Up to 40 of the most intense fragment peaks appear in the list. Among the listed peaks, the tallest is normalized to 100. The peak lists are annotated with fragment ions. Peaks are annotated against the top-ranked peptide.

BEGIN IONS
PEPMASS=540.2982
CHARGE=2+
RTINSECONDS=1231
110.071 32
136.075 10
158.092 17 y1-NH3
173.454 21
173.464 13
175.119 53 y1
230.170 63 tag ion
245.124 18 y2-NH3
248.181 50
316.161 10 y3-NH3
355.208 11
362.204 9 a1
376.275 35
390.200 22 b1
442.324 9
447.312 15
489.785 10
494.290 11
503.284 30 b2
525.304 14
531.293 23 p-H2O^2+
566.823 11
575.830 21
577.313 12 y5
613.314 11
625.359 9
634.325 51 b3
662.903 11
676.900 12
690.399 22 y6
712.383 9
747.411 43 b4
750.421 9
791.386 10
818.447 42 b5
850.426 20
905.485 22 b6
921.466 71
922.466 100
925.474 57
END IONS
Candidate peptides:
1. [TMT6plex]-C[Carbamidomethyl]IMLASR (possible, 50%)
2. [TMT6plex]-C[Carbamidomethyl]LMLASR (possible, 50%)
Mass alone cannot separate the I and L versions.
Precursor neutral mass: 1078.582 Da

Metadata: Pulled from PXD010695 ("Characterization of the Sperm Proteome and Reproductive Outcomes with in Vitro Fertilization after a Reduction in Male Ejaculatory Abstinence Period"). Source organism: Homo sapiens. Recorded for this sample: material: sperm from semen; clinical group: normal. Digested with trypsin. Acquisition details: instrument Orbitrap Fusion, fragmentation HCD.